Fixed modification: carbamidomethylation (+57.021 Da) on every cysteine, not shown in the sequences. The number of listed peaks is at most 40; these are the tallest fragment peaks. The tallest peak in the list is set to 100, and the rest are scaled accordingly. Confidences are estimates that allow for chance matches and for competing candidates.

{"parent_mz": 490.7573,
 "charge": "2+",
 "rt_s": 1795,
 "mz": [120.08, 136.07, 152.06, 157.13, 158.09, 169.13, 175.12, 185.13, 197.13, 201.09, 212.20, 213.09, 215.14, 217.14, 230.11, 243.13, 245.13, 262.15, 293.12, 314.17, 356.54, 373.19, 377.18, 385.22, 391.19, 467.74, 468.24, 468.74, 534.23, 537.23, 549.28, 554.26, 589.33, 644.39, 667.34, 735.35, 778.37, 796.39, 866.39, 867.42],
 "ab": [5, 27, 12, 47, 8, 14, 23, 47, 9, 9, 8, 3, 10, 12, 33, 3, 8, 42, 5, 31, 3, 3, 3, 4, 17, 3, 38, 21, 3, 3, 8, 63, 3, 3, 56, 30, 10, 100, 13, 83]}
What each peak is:
175.12: y1 +R
262.15: y2 +S
391.19: y3 +E
554.26: y4 +Y
667.34: y5 +I
796.39: y6 +E
867.42: y7 +A
185.13: b2 +IA
314.17: b3 +E
158.09: y1-NH3
245.13: y2-NH3
373.19: y3-H2O
537.23: y4-NH3
778.37: y6-H2O
157.13: a2
201.09: internal-AE
215.14: internal-EI-CO
243.13: internal-EI
293.12: internal-YE
Proposed sequence: IAEIYESR - secure, 99%
Mods: none
Monoisotopic mass: 979.4975 Da
Error: +2.6 ppm
Explained intensity: 69%
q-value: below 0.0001
Protein: aldehyde dehydrogenase (NAD(+)) (BruAb2_0555, Q578G2)
Organism: Brucella abortus
Stretches of unproven order: none

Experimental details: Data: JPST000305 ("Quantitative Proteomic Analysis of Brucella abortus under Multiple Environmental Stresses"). Organism of origin: Brucella abortus. The digesting enzyme was trypsin. Mass spectrometer: Q Exactive.